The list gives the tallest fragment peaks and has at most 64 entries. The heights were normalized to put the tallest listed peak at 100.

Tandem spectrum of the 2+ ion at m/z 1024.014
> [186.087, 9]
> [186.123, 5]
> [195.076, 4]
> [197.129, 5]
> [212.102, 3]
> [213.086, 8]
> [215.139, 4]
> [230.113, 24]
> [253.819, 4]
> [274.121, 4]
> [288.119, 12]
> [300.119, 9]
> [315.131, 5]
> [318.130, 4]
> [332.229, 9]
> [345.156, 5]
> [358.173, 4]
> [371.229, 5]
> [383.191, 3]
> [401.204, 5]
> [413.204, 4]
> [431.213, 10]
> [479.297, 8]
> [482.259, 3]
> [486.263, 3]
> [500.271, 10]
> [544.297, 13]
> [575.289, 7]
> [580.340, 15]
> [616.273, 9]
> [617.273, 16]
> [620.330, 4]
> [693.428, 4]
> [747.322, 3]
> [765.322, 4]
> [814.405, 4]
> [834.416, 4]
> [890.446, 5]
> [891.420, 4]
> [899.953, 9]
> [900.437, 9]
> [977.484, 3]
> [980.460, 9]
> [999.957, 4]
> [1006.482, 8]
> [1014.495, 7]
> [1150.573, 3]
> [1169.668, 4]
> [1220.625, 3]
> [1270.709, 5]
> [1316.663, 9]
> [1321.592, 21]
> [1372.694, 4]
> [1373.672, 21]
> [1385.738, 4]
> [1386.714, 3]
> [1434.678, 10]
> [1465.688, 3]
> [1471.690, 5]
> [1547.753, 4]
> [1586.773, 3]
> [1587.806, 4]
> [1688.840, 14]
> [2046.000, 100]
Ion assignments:
620.330	y6
977.484	y10
1321.592	y13
1434.678	y14
1547.753	y15
288.119	b3
401.204	b4
500.271	b5
383.191	b4-H2O
482.259	b5-H2O
Best hit: TGEIVIINDDGNSVSGELSK
P(correct): 90%
PTMs: none
Molecular formula: C85H143N23O35
Calculated monoisotopic mass: 2046.0117 Da
Explained intensity: 14%

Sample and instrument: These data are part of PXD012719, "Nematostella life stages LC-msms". organism=Nematostella vectensis. Cleavage enzyme: trypsin. Data were collected on Q Exactive. The software merged each recognised isotope cluster into one peak at charge 1.